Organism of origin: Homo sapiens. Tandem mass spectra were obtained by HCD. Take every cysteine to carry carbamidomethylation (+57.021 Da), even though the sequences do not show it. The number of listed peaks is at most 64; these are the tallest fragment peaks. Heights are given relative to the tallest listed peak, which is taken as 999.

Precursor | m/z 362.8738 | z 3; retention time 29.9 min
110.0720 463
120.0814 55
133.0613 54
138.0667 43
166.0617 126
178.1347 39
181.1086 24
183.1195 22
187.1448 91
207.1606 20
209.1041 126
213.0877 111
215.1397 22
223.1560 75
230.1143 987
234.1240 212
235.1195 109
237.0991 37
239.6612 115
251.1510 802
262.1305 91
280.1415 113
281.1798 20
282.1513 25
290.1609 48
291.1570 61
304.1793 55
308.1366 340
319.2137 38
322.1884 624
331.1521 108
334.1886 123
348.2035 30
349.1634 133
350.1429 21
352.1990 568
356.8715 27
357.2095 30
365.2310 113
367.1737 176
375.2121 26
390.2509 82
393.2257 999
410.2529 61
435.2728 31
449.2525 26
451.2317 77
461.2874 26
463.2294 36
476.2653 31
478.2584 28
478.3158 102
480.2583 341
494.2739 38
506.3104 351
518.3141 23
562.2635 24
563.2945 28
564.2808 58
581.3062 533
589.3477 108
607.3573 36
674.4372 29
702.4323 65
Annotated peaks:
ion	m/z
y1	133.06
y2	230.11
y3	367.17
y4	480.26
y5	581.31
y5²⁺	291.16
b2	251.15
b3	322.19
b4	393.23
b5	506.31
b6	607.36
b6²⁺	304.18
y2-NH3	213.09
y3-H2O	349.16
y3-NH3	350.14
y4-NH3	463.23
y5-H2O	563.29
y5-NH3	564.28
y5-H2O²⁺	282.15
y9-H2O²⁺	478.26
b4-H2O	375.21
b6-H2O	589.35
b7-H2O	702.43
a2	223.16
a4	365.23
a5	478.32
p-H2O³⁺	356.87
HA-CO internal	181.11
IT-CO internal	187.14
HA internal	209.10
IT internal	215.14
HP internal	235.12
HAA internal	280.14
TLH-H2O internal	334.19
LHP internal	348.20
TLH internal	352.20
TLHP internal	449.25
immonium H	110.07
p-H2O³⁺ iso1	357.21
Candidate: IHAAITLHPN, secure
Elemental formula: C49H79N15O13; Calculated monoisotopic mass: 1085.5982 Da; Explained intensity: 82%; Protein's organism: Homo sapiens; Precursor neutral mass: 1085.600 Da; Residues whose order the peaks leave open: I1-H2